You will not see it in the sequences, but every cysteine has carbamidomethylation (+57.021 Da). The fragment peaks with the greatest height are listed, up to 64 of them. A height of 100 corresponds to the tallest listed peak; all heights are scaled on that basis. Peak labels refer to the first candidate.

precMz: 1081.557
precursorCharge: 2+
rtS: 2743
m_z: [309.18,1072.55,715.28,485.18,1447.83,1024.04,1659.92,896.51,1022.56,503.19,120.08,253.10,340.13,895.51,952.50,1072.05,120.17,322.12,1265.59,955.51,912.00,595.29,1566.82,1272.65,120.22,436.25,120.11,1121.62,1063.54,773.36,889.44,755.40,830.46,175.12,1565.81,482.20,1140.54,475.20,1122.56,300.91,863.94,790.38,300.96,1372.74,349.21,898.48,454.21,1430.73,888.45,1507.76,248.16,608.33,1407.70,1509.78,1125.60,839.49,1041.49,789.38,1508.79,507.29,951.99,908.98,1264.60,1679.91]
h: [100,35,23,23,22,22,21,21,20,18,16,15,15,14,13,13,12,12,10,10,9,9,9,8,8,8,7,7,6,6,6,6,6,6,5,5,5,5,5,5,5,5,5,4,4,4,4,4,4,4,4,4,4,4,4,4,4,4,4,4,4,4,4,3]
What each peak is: 120.08 [F immonium], 248.16 [y2], 253.10 [b2], 322.12 [b3-H2O], 340.13 [b3], 349.21 [y3], 436.25 [y4], 475.20 [a4], 485.18 [b4-H2O], 503.19 [b4], 507.29 [y5], 608.33 [y6], 715.28 [b6], 755.40 [y7], 830.46 [y16 2+], 863.94 [b16 2+], 912.00 [y17 2+], 955.51 [y18 2+], 1022.56 [y10], 1024.04 [y19 2+], 1041.49 [b9], 1072.55 [p-H2O 2+], 1121.62 [y11], 1140.54 [b10], 1407.70 [b13], 1447.83 [y14], 1659.92 [y16]
Likeliest peptide: DHSYPDPTKVPAVFTASTTK
Estimated probability: 99%
Calculated mass: 2161.0691 Da
Bonds covered: 13 of 19
From protein: D-alanine aminotransferase (dat, A0A7Z8CYZ4)
Species: Carnobacterium divergens
Apparently also in the isolation window: AADSHLGHVFNDGPPELGGLR [z=2] - 175.12 [y1], 482.20 [b5], 595.29 [b6], 789.38 [b8], 888.45 [b9], 895.51 [y9]

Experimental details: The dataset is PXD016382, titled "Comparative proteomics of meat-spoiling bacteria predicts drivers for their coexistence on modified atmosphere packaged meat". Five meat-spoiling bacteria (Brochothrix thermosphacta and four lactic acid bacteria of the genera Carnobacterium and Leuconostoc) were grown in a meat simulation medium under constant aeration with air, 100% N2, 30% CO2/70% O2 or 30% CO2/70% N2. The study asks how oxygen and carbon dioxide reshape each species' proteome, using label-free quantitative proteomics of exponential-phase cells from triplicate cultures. The sample: material: bacterial cells; medium: meat simulation medium; time: exponential growth phase. The digest was prepared with trypsin. The spectra come from Q Exactive HF-X, and fragmentation was by HCD.